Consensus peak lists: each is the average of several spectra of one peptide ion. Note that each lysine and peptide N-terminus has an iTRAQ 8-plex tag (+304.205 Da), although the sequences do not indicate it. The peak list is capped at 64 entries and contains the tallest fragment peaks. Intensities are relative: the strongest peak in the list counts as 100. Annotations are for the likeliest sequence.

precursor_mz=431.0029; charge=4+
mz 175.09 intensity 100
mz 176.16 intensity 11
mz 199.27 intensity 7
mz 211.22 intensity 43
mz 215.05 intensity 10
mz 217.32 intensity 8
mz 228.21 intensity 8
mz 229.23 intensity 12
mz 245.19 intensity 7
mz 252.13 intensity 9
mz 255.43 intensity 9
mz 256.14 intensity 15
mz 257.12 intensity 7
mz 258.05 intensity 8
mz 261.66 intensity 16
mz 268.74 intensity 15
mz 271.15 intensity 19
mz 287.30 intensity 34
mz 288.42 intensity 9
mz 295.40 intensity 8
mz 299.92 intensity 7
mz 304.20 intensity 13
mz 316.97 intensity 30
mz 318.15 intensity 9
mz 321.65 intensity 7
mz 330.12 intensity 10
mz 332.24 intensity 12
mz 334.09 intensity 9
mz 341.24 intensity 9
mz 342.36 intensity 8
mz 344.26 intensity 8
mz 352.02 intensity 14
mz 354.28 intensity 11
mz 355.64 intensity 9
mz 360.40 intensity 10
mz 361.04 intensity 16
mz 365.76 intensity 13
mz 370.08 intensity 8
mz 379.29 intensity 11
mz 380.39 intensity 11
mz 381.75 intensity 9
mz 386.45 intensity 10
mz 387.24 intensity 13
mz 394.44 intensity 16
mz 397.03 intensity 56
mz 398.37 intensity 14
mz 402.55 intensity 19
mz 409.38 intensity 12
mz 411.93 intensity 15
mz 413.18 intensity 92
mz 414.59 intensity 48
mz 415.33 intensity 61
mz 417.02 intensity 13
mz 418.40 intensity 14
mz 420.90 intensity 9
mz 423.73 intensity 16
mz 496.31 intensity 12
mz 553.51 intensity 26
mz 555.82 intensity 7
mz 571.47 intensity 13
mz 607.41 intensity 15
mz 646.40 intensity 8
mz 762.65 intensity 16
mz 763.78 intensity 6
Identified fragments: 175.09 (y1 +R), 398.37 (y7++), 496.31 (y9++ +PV), 418.40 (b1 +I), 245.19 (b2++ +A), 607.41 (b9++)
Putative peptide: IAQIPVSEAYLGR
Chance of being right: 90%
Formula: C71[13C]7H129N20[15N]O22
Cleavages seen: 6 of 12
Species: Arabidopsis thaliana
Residues the ladder does not order: Q3-I4, P5-V6, S7-A9, Y10-G12

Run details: Species sampled: Arabidopsis thaliana. Fragmentation used: CID. Low-resolution MS/MS; allow 0.5 m/z on fragment masses.